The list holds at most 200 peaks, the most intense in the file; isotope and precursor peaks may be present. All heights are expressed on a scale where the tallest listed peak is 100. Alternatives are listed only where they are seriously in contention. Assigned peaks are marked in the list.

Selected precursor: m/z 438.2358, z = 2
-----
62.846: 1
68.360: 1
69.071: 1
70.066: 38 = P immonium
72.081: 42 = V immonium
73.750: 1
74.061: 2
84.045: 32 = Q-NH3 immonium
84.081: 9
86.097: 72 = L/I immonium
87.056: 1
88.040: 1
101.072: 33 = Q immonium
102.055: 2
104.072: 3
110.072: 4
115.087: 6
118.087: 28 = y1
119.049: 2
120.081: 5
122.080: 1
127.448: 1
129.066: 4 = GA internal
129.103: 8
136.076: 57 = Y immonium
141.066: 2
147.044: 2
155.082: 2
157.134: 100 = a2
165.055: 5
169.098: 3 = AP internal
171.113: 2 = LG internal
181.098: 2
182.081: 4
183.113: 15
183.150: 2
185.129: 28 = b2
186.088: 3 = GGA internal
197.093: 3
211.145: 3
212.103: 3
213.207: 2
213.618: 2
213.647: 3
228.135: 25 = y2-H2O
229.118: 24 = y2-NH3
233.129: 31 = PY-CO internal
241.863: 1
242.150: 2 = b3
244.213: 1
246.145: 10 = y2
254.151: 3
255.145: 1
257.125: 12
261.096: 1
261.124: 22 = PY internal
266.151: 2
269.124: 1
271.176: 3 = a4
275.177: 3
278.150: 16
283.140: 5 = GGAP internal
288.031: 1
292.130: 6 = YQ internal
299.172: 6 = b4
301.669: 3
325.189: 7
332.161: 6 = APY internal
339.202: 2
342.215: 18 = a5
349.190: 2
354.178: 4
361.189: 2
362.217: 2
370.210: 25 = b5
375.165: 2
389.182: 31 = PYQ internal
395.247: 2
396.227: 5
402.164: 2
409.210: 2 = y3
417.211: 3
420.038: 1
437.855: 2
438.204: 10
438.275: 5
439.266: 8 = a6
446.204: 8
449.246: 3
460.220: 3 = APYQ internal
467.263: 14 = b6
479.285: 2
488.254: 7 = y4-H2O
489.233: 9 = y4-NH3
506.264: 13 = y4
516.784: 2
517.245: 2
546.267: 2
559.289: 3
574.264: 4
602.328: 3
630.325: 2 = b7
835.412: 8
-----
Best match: ALGGAPYQV, firm, 99%
Modified residues: none | Molecular formula: C40H62N10O12 | Precursor error: +2.5 ppm | Protein: Sodium-dependent lysophosphatidylcholine symporter 1 (MFSD2A, Q8NA29) | Protein positions: 50-58 | Taxon: Homo sapiens | Measured neutral mass: 874.457 Da | Order not fixed by the main ion series: A1-L2

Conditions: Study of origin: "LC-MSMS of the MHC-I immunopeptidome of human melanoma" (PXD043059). Origin (species): Homo sapiens. Sample details: extract: MHC class I immunoprecipitated peptides. The spectra come from peptides that were not subjected to protease digestion. Recorded on orbitrap.